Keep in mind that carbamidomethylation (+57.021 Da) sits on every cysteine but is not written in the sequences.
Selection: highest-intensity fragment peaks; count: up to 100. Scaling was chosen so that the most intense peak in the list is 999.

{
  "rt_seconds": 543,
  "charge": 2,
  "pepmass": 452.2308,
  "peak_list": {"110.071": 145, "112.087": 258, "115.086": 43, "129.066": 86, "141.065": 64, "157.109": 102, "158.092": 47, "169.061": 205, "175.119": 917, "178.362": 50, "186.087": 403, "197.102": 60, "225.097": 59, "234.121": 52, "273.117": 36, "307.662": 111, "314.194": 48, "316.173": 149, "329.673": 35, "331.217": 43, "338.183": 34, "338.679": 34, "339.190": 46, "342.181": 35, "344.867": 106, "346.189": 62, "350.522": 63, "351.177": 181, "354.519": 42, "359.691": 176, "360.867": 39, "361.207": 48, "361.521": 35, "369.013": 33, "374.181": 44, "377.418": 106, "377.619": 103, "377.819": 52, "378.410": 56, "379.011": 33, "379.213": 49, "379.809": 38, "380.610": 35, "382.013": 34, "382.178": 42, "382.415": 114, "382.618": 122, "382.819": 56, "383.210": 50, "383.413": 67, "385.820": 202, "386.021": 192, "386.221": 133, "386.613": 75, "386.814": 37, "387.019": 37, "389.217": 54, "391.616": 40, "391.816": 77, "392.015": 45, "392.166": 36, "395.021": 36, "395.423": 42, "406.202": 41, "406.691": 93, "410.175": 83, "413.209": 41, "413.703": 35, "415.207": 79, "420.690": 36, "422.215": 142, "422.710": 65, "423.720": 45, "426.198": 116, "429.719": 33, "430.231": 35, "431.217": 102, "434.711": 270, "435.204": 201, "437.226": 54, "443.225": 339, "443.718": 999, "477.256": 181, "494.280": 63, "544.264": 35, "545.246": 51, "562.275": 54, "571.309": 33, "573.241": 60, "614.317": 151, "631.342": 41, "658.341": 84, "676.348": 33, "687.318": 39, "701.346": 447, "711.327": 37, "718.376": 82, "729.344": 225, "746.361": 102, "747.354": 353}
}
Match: GQSHYRR
Posterior probability: 99%
Modifications: none
Chemical formula: C37H58N16O11
Theoretical neutral mass: 902.4471 Da
Mass error: -0.1 ppm
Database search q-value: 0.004
Precursor neutral mass: 902.447 Da
Cleavage: one end was not made by the enzyme
Residues the ladder does not order: none
Annotated peaks:
110.071  imm(H)
112.087  imm(R-NH3)
157.109  y1-H2O
158.092  a2
169.061  b2-NH3
175.119  y1
186.087  b2
197.102  int. SH-CO
225.097  int. SH
273.117  b3
307.662  y4-NH3++
314.194  y2-NH3
316.173  y4++
331.217  y2
351.177  y5-NH3++
359.691  y5++
392.166  b4-H2O
410.175  b4
415.207  y6-NH3++
423.720  y6++
443.225  p-H2O++
443.718  p-NH3++
477.256  y3-NH3
494.280  y3
544.264  int. SHYR
545.246  a5
573.241  b5
614.317  y4-NH3
631.342  y4
701.346  y5-NH3
711.327  b6-H2O
718.376  y5
729.344  b6

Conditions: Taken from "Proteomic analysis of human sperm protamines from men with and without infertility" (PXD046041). Taxonomy: Homo sapiens. The study assesses protamine isoforms and post-translational modifications in human sperm to find how they differ in infertile men with reduced sperm motility or low sperm count. Sperm from fertile normozoospermic men, infertile asthenozoospermic men and infertile oligoasthenoteratozoospermic men were analysed by top-down and bottom-up LC-MS. These bottom-up runs digest gel-isolated protamine bands with trypsin, chymotrypsin or elastase. Sample conditions: material: sperm; extract: acid-extracted protamines, gel bands of protamine 1 and 2. The enzyme used for digestion was trypsin. The data come from Orbitrap Fusion Lumos.